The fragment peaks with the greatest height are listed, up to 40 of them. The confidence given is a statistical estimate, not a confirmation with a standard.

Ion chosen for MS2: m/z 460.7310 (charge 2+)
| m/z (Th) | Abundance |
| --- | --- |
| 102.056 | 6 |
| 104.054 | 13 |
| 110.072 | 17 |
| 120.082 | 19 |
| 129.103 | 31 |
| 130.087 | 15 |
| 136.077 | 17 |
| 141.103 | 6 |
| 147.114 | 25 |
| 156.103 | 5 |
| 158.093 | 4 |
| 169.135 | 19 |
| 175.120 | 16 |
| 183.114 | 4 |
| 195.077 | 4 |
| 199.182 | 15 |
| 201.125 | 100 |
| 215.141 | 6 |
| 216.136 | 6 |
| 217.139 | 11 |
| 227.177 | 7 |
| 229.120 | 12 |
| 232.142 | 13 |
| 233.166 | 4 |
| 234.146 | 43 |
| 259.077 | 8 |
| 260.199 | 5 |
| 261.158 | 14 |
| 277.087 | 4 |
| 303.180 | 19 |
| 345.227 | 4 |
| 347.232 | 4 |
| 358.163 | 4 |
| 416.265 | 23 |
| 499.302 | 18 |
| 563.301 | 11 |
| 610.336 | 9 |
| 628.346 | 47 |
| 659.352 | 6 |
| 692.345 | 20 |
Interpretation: DIEM[Oxidation]LAGR
Match probability: 0.99
Mods: oxidation on M4
Monoisotopic mass: 919.4433 Da
Share of listed intensity explained: 50%
Protein match: Methenyltetrahydrofolate synthase domain-containing protein (A0A8R2AK25)
Precursor neutral mass: 919.447 Da
Assignments: 102.056 imm(E); 104.054 imm(M); 158.093 y1-NH3; 175.120 y1; 201.125 a2; 229.120 b2; 232.142 y2; 303.180 y3; 358.163 b3; 416.265 y4; 499.302 y5-CH4SO; 563.301 y5; 628.346 y6-CH4SO; 692.345 y6

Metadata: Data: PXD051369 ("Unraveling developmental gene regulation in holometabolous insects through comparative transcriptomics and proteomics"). Biological source: Bombyx mori. Sample details: material: whole animal; time: egg, freshly laid (white); stage: egg. The sample was digested using trypsin. Fragmentation: HCD; instrument: Orbitrap Exploris 480.